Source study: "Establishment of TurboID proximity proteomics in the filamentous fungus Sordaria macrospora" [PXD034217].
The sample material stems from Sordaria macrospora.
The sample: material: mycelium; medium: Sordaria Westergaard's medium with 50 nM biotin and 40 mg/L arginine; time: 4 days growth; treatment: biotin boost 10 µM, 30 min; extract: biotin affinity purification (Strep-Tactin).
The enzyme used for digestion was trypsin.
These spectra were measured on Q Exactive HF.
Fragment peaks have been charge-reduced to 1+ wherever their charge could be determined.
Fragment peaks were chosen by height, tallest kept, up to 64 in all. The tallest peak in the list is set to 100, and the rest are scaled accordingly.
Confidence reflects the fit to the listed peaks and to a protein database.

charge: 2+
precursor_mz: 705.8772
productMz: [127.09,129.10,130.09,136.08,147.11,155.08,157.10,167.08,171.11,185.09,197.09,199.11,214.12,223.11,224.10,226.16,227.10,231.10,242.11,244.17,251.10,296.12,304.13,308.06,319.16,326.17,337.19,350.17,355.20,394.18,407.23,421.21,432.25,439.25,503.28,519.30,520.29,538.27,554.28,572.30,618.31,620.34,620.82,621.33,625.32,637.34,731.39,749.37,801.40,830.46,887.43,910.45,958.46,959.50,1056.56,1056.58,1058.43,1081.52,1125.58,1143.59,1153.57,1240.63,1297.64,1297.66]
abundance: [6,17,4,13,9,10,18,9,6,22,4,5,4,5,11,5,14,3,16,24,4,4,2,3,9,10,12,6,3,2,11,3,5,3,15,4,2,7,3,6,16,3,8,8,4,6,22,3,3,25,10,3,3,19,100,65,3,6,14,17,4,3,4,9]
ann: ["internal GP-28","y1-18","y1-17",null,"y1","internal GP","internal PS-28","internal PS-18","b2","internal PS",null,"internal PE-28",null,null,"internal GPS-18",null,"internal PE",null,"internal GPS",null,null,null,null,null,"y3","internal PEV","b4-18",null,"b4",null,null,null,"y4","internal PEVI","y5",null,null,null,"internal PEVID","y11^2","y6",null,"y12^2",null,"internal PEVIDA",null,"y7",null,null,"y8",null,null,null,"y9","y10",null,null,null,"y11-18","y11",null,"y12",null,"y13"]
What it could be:
* IGPSPEVIDALGDK - almost certain, 99%
Modified residues: none | Elemental formula: C62H103N15O22 | Theoretical neutral mass: 1409.7402 Da | Mass error: -0.3 ppm | Explained intensity: 67% | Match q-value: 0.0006 | From protein: Pyruvate carboxylase (SMACR_05967, A0A8S8ZUM7) | Protein's organism: Sordaria macrospora | Neutral mass: 1409.740 Da | Specificity: one end was not made by the enzyme